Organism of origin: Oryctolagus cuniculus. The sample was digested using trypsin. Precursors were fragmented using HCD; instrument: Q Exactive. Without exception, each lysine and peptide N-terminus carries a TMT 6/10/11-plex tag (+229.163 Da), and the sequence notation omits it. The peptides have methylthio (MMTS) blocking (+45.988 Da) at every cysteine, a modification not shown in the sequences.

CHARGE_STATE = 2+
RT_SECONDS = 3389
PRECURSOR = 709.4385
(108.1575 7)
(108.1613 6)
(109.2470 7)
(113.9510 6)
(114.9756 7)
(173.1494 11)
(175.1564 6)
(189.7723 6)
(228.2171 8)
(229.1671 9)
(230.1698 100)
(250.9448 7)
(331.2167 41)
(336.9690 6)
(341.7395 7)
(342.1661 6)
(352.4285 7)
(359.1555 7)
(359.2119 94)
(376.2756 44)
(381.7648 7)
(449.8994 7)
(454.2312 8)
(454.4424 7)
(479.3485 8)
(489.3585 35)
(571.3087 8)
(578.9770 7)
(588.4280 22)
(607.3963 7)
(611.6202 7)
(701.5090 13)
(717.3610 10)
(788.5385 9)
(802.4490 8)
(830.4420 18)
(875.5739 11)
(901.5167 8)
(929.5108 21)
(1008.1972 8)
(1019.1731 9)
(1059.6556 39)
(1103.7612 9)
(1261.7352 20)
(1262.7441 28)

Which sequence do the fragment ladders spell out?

The neutral mass of the precursor (m/z 709.4385, 2+) is 1416.862 Da.

Take water plus a proton (19.018) as the start and read the y series from the C-terminus:
y1 376.2756: +357.2578 = K(+229.16)
y2 489.3585: +113.0829 = L/I
y3 588.4280: +99.0695 = V
y4 701.5090: +113.0810 = L/I
y5 788.5385: +87.0295 = S
y6 875.5739: +87.0354 = S
y8 1059.6556: +184.0817 = a gap consistent with P + S
Step from the last y ion to MH+: 358.21 = E with the terminal +229.16

Take a proton (1.007) as the start and read the b series from the N-terminus:
b1 359.2119: +358.2046 = E with the terminal +229.16
b(n) 717.3610: +358.1491 = a gap, left open
b(n) 830.4420: +113.0810 = L/I
b(n) 929.5108: +99.0688 = V
Gap between the last b ion and the whole peptide (MH+, less water): 470.35 = a gap consistent with K(+229.16) + L/I

Sequence with mass gaps: E{184.0817}SSLVLK. Mass does not tell L from I, so L stands for either.

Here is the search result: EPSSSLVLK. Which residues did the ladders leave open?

- PS: calculated 184.085, observed 184.0817
The whole peptide comes to 1416.859 Da, against 1416.862 measured.

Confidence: 99%
Peak assignments:
mz,ion
230.17,intact tag
359.21,b1
376.28,y1
331.22,a1
1059.66,y8
489.36,y2
588.43,y3
929.51,b7
830.44,b6
701.51,y4
875.57,y6
717.36,b5
788.54,y5
802.45,a6
901.52,a7
571.31,int(PSSSLV)
359.16,int(PSSS)